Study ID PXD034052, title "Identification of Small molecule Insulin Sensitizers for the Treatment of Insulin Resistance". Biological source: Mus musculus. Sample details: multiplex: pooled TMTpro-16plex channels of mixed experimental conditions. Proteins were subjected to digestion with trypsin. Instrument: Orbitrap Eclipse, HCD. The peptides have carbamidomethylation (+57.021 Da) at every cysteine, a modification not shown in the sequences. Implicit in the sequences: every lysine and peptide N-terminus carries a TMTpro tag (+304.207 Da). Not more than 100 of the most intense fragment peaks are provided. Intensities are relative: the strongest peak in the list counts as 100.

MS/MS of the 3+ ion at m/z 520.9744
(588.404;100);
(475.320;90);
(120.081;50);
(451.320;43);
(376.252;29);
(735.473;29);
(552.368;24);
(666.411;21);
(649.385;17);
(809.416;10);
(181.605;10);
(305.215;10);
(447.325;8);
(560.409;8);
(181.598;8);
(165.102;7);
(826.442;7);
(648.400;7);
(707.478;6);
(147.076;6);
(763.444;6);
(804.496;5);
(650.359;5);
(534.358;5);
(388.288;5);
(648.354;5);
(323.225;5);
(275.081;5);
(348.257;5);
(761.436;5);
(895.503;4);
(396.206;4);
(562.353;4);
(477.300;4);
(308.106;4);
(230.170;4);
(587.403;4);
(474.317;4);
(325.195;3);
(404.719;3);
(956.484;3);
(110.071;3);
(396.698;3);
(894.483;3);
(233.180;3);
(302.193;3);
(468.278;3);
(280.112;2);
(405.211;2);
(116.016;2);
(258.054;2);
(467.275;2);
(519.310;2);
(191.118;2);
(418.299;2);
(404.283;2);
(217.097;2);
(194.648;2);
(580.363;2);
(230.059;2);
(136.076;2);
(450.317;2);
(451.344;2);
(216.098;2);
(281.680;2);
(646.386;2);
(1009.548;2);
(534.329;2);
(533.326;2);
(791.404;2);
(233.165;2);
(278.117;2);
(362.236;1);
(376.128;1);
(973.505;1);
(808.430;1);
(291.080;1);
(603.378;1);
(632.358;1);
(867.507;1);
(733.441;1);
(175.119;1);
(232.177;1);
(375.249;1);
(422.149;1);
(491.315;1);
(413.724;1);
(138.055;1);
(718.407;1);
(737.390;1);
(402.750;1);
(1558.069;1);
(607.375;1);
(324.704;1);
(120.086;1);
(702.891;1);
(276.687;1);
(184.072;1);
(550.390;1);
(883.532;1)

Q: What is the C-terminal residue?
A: It is lysine (K).

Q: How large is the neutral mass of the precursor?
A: Multiplying (m/z − 1.00728) by 3 gives a neutral mass of 1559.901 Da.

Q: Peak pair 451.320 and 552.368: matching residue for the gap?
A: The gap equals 101.048 and corresponds to threonine (T), which has a residue mass of 101.048.

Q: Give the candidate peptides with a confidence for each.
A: AVIFCNTK
Match confidence: firm, 99%

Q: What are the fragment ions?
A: 451.320 [y1] | 552.368 [y2] | 276.687 [y2^2+] | 666.411 [y3] | 826.442 [y4] | 413.724 [y4^2+] | 973.505 [y5] | 376.252 [b1] | 475.320 [b2] | 588.404 [b3] | 735.473 [b4] | 895.503 [b5] | 1009.548 [b6] | 534.358 [y2-H2O] | 648.400 [y3-H2O] | 649.385 [y3-NH3] | 324.704 [y3-H2O^2+] | 325.195 [y3-NH3^2+] | 808.430 [y4-H2O] | 809.416 [y4-NH3] | 404.719 [y4-H2O^2+] | 405.211 [y4-NH3^2+] | 956.484 [y5-NH3] | 348.257 [a1] | 447.325 [a2] | 560.409 [a3] | 707.478 [a4] | 867.507 [a5] | 216.098 [internal NT] | 275.081 [internal CN] | 280.112 [internal FC-CO] | 308.106 [internal FC] | 376.128 [internal CNT] | 422.149 [internal FCN] | 120.081 [imm F] | 305.215 [tag ion]